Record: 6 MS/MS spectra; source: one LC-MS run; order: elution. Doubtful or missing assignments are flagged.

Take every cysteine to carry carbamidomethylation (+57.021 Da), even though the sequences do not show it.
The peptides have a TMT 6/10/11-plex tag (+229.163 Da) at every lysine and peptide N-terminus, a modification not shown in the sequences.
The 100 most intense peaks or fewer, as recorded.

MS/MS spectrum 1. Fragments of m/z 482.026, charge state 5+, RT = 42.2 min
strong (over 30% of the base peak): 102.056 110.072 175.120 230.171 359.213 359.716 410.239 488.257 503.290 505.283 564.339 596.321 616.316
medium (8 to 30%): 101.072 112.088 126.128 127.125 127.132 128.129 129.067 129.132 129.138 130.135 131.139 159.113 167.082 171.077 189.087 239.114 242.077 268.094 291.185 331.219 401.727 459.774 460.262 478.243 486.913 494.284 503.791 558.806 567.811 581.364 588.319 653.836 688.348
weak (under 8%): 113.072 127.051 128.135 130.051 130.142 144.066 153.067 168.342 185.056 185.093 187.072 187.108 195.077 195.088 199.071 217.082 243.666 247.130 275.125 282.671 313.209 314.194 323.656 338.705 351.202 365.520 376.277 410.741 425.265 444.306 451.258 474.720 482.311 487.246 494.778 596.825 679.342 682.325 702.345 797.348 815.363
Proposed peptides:
  EEQTDTS[Phospho]DGESVTHHIRR (80%)
  EEQTDT[Phospho]SDGESVTHHIRR (10%)
The doubt is over which residue is modified.
Peak labels, taking the likeliest candidate: [(101.072, "imm Q"), (102.056, "imm E"), (110.072, "imm H"), (112.088, "imm R-NH3"), (126.128, "tag reporter"), (127.125, "tag reporter"), (127.132, "tag reporter"), (128.129, "tag reporter"), (128.135, "tag reporter"), (129.132, "tag reporter"), (129.138, "tag reporter"), (130.135, "tag reporter"), (130.142, "tag reporter"), (131.139, "tag reporter"), (159.113, "int. SV-CO"), (175.120, "y1"), (187.072, "int. GE"), (187.108, "int. SV"), (189.087, "int. TD-CO"), (199.071, "int. TD-H2O"), (217.082, "int. TD"), (230.171, "tag ion"), (239.114, "int. TH"), (247.130, "int. HH-CO"), (275.125, "int. HH"), (282.671, "y4-NH3^2"), (291.185, "y4^2"), (313.209, "y2-H2O"), (314.194, "y2-NH3"), (331.219, "y2"), (351.202, "y5-NH3^2"), (359.213, "b1"), (401.727, "y6-NH3^2"), (410.239, "y6^2"), (410.741, "y6^2 M+1"), (444.306, "y3"), (451.258, "y7-NH3^2"), (459.774, "y7^2"), (460.262, "a2"), (488.257, "b2"), (494.284, "y8-H2O^2"), (494.778, "y8-NH3^2"), (503.290, "y8^2"), (503.791, "y8^2 M+1"), (558.806, "y9-H2O^2"), (564.339, "y4-NH3"), (567.811, "y9^2"), (581.364, "y4"), (588.319, "a3"), (596.321, "y10^2"), (596.825, "y10^2 M+1"), (616.316, "b3"), (653.836, "y11^2"), (688.348, "y12-H3PO4^2"), (815.363, "b5-NH3")]

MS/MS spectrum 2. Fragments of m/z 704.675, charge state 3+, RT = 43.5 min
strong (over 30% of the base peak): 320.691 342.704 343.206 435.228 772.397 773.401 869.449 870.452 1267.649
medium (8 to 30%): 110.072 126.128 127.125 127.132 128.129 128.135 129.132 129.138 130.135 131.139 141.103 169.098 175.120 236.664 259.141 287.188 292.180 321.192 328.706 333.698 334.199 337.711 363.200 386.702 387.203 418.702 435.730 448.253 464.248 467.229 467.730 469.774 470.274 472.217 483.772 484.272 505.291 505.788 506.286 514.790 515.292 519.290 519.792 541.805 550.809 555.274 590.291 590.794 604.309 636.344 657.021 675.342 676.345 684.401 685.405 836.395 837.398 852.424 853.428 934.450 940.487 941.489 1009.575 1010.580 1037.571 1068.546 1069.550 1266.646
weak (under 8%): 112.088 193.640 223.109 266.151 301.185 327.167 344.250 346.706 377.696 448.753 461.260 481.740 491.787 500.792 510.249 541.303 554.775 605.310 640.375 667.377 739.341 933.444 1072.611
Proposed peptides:
  RNTT[Phospho]PTGAAPPAGM[Oxidation]TSTR (85%)
  RNT[Phospho]TPTGAAPPAGM[Oxidation]TSTR (15%)
The doubt is over which residue is modified.
Modified residues: phosphorylation on T4 and oxidation on M14
Peak labels, taking the likeliest candidate: [(112.088, "imm R-NH3"), (126.128, "tag reporter"), (127.125, "tag reporter"), (127.132, "tag reporter"), (128.129, "tag reporter"), (128.135, "tag reporter"), (129.132, "tag reporter"), (129.138, "tag reporter"), (130.135, "tag reporter"), (131.139, "tag reporter"), (175.120, "y1"), (193.640, "b1^2"), (259.141, "y2-NH3"), (266.151, "int. APP"), (292.180, "b3-H2O^2"), (301.185, "b3^2"), (327.167, "int. PTGA"), (342.704, "b4-H3PO4^2"), (343.206, "b4-H3PO4^2 M+1"), (363.200, "y3"), (386.702, "y8-CH4SO^2"), (387.203, "y8-CH4SO^2 M+1"), (418.702, "y8^2"), (435.228, "y9-CH4SO^2"), (435.730, "y9-CH4SO^2 M+1"), (464.248, "y4"), (467.229, "y9^2"), (467.730, "y9^2 M+1"), (481.740, "b6-H2O^2"), (510.249, "b7-H2O^2"), (541.303, "b9-H3PO4^2"), (541.805, "b9-H3PO4^2 M+1"), (554.775, "b8^2"), (590.291, "b9^2"), (590.794, "b9^2 M+1"), (604.309, "y6-CH4SO"), (605.310, "y6-CH4SO M+1"), (675.342, "y7-CH4SO"), (676.345, "y7-CH4SO M+1"), (684.401, "b4-H3PO4"), (685.405, "b4-H3PO4 M+1"), (739.341, "y7"), (772.397, "y8-CH4SO"), (773.401, "y8-CH4SO M+1"), (836.395, "y8"), (837.398, "y8 M+1"), (869.449, "y9-CH4SO"), (870.452, "y9-CH4SO M+1"), (933.444, "y9"), (934.450, "y9 M+1"), (940.487, "y10-CH4SO"), (1068.546, "y12-CH4SO"), (1069.550, "y12-CH4SO M+1"), (1266.646, "y14-CH4SO")]

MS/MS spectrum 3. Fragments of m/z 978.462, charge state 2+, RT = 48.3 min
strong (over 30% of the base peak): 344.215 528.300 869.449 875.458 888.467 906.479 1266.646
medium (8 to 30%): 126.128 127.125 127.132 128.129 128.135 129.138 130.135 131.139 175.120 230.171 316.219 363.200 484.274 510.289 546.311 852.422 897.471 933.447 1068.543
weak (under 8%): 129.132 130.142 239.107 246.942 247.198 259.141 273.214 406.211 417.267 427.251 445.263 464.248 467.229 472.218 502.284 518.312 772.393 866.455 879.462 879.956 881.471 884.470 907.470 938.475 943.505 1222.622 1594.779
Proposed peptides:
  NTTPT[Phospho]GAAPPAGM[Oxidation]TSTR (80%)
  NTT[Phospho]PTGAAPPAGM[Oxidation]TSTR (5%)
The doubt is over which residue is modified.
Peak labels, taking the likeliest candidate: [(126.128, "tag reporter"), (127.125, "tag reporter"), (127.132, "tag reporter"), (128.129, "tag reporter"), (128.135, "tag reporter"), (129.132, "tag reporter"), (129.138, "tag reporter"), (130.135, "tag reporter"), (130.142, "tag reporter"), (131.139, "tag reporter"), (175.120, "y1"), (230.171, "tag ion"), (259.141, "y2-NH3"), (316.219, "a1"), (344.215, "b1"), (363.200, "y3"), (417.267, "a2"), (427.251, "b2-H2O"), (445.263, "b2"), (464.248, "y4"), (467.229, "y9^2"), (518.312, "a3"), (528.300, "b3-H2O"), (546.311, "b3"), (772.393, "y8-CH4SO"), (869.449, "y9-CH4SO"), (933.447, "y9"), (1068.543, "y12-CH4SO")]

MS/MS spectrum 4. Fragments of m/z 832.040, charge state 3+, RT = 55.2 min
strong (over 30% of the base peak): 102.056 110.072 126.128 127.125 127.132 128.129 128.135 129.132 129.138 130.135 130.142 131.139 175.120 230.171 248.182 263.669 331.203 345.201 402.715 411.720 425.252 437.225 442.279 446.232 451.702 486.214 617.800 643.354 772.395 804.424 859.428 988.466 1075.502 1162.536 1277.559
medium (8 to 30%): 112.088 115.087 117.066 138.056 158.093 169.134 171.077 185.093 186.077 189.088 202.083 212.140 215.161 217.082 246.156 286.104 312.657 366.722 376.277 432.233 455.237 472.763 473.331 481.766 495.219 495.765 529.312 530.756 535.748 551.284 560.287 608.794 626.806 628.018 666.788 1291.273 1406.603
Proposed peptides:
  RAS[Phospho]YDSVEDSSESENSPVAR (99%)
Modified residues: phosphorylation on S3
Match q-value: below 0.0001
Peak labels: [(102.056, "imm E"), (112.088, "imm R-NH3"), (126.128, "tag reporter"), (127.125, "tag reporter"), (127.132, "tag reporter"), (128.129, "tag reporter"), (128.135, "tag reporter"), (129.132, "tag reporter"), (129.138, "tag reporter"), (130.135, "tag reporter"), (130.142, "tag reporter"), (131.139, "tag reporter"), (158.093, "y1-NH3"), (175.120, "y1"), (185.093, "int. SP"), (189.088, "int. SE-CO"), (202.083, "int. NS"), (217.082, "int. SE"), (230.171, "tag ion"), (246.156, "y2"), (263.669, "b3-H3PO4^2"), (312.657, "b3^2"), (345.201, "b4-H3PO4^2"), (402.715, "b5-H3PO4^2"), (425.252, "y4-NH3"), (442.279, "y4"), (446.232, "b6-H3PO4^2"), (451.702, "b5^2"), (486.214, "b6-H2O^2"), (495.219, "b6^2"), (495.765, "b7-H3PO4^2"), (529.312, "y5"), (535.748, "b7-H2O^2"), (560.287, "b8-H3PO4^2"), (617.800, "b9-H3PO4^2"), (643.354, "y6"), (666.788, "b9^2"), (772.395, "y7"), (804.424, "b5-H3PO4"), (859.428, "y8"), (988.466, "y9"), (1075.502, "y10"), (1162.536, "y11"), (1277.559, "y12"), (1406.603, "y13")]

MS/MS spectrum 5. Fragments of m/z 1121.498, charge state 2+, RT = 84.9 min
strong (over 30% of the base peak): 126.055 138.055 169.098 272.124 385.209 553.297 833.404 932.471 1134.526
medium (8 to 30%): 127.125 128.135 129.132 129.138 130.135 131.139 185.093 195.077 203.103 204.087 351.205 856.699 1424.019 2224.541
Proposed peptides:
  SNECLVSDSPEGSPALS[Phospho]PS (90%)
Modified residues: phosphorylation on S17
Peak labels: [(127.125, "tag reporter"), (128.135, "tag reporter"), (129.132, "tag reporter"), (129.138, "tag reporter"), (130.135, "tag reporter"), (131.139, "tag reporter"), (169.098, "int. PA"), (185.093, "y2-H2O"), (203.103, "y2"), (272.124, "y3-H3PO4"), (385.209, "y4-H3PO4"), (553.297, "y6-H3PO4"), (833.404, "b5"), (932.471, "b6"), (1134.526, "b8")]

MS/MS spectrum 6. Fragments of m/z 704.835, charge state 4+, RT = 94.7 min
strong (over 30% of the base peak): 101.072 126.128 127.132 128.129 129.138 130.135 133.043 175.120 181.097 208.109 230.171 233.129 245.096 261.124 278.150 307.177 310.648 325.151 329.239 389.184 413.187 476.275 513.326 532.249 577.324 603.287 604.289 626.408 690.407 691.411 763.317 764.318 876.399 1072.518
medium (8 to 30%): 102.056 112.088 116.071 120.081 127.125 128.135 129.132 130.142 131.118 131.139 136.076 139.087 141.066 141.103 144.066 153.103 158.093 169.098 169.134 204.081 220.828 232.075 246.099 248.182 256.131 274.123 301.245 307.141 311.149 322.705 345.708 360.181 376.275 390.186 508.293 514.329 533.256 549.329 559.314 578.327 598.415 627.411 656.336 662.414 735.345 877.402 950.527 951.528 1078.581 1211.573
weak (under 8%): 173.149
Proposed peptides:
  VM[Oxidation]TIPYQPM[Oxidation]PASS[Phospho]PVICAGGQDR (75%)
  VM[Oxidation]TIPYQPM[Oxidation]PAS[Phospho]SPVICAGGQDR (20%)
The doubt is over which residue is modified.
Peak labels, taking the likeliest candidate: [(101.072, "imm Q"), (112.088, "imm R-NH3"), (126.128, "tag reporter"), (127.125, "tag reporter"), (127.132, "tag reporter"), (128.129, "tag reporter"), (128.135, "tag reporter"), (129.132, "tag reporter"), (129.138, "tag reporter"), (130.135, "tag reporter"), (130.142, "tag reporter"), (131.139, "tag reporter"), (133.043, "imm C(cam)"), (136.076, "imm Y"), (141.103, "int. PA-CO"), (158.093, "y1-NH3"), (169.098, "int. PA"), (175.120, "y1"), (204.081, "int. CA-CO"), (230.171, "tag ion"), (232.075, "int. CA"), (233.129, "int. PY-CO"), (245.096, "int. PM[Oxidation]"), (246.099, "int. PM[Oxidation] M+1"), (256.131, "int. PAS"), (261.124, "int. PY"), (274.123, "int. IC"), (301.245, "a1"), (329.239, "b1"), (389.184, "int. PYQ"), (390.186, "int. PYQ M+1"), (413.187, "int. PM[Oxidation]PA"), (476.275, "b2"), (513.326, "b3-CH4SO"), (514.329, "b3-CH4SO M+1"), (532.249, "y5"), (533.256, "y5 M+1"), (549.329, "a3"), (559.314, "b3-H2O"), (577.324, "b3"), (578.327, "b3 M+1"), (603.287, "y6"), (604.289, "y6 M+1"), (626.408, "b4-CH4SO"), (627.411, "b4-CH4SO M+1"), (662.414, "a4"), (690.407, "b4"), (691.411, "b4 M+1"), (763.317, "y7"), (764.318, "y7 M+1"), (876.399, "y8"), (877.402, "y8 M+1"), (950.527, "b6"), (951.528, "b6 M+1"), (1072.518, "y10"), (1078.581, "b7")]

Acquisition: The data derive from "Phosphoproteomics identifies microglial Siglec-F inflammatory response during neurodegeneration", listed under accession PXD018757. Sample origin: Mus musculus. Sample details: method: TMT labelled, phosphopeptide enrichment, LC-MS/MS. The sample was digested using trypsin. Fragmentation used: HCD.